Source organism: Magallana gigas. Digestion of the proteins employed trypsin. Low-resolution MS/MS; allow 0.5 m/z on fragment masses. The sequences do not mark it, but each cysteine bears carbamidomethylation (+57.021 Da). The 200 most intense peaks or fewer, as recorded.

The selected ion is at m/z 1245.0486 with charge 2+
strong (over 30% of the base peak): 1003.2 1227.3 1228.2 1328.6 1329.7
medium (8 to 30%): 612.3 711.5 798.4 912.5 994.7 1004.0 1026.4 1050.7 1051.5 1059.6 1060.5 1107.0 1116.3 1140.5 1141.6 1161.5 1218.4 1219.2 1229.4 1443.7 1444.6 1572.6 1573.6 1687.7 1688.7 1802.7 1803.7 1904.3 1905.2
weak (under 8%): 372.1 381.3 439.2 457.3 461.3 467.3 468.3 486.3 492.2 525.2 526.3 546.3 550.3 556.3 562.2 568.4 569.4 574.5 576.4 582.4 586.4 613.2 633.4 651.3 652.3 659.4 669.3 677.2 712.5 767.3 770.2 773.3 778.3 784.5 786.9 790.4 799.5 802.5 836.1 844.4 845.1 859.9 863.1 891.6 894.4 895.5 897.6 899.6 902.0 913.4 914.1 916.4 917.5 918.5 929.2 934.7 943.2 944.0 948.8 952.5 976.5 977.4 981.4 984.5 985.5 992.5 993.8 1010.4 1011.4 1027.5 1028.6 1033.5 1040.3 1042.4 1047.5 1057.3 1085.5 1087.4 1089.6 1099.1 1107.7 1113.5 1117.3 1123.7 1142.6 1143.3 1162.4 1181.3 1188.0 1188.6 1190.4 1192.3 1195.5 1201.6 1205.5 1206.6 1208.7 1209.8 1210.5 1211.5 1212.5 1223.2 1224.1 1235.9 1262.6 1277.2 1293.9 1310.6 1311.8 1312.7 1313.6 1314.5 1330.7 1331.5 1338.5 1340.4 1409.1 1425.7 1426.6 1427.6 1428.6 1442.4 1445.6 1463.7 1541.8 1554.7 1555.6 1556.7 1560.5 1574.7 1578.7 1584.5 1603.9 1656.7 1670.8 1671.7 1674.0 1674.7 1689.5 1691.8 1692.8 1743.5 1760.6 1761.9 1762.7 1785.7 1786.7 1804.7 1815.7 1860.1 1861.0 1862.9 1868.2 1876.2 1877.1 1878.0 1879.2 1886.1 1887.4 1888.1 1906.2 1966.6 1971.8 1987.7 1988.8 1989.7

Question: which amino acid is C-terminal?
K, lysine.

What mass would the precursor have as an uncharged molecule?
(m/z − 1.00728) × 2 = 2488.083 Da.

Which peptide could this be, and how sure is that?
EEIITTDDEDTSNNNSVSGSHPK
Estimated confidence: 99%

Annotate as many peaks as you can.
y3 = 381.3; y5 = 525.2; y6 = 612.3; y7 = 711.5; y8 = 798.4; y9 = 912.5; y10 = 1026.4; y11 = 1140.5; y12 = 1227.3; y13 = 1328.6; y14 = 1443.7; y15 = 1572.6; y16 = 1687.7; y17 = 1802.7; y19++ = 1003.2; y20++ = 1059.6; y21++ = 1116.3; b3 = 372.1; b7 = 802.5; b8 = 917.5; b10 = 1161.5; b11 = 1262.6; b13 = 1463.7; b15 = 1691.8; y12-NH3 = 1210.5; y13-H2O = 1310.6; y14-NH3 = 1426.6; y15-H2O = 1554.7; y15-NH3 = 1555.6; y17-NH3 = 1785.7; y21-H2O++ = 1107.0; b4-H2O = 467.3; b6-H2O = 669.3; b15-NH3 = 1674.7; a4 = 457.3; y5 iso1 = 526.3; y6 iso1 = 613.2; y7 iso1 = 712.5; y8 iso1 = 799.5; y9 iso1 = 913.4; b8 iso1 = 918.5; y10 iso1 = 1027.5; y11 iso1 = 1141.6; b10 iso1 = 1162.4; y12-NH3 iso1 = 1211.5; y12 iso1 = 1228.2; y13 iso1 = 1329.7; y14 iso1 = 1444.6; y15-NH3 iso1 = 1556.7; y15 iso1 = 1573.6; y16 iso1 = 1688.7; b15 iso1 = 1692.8; y17-NH3 iso1 = 1786.7; y17 iso1 = 1803.7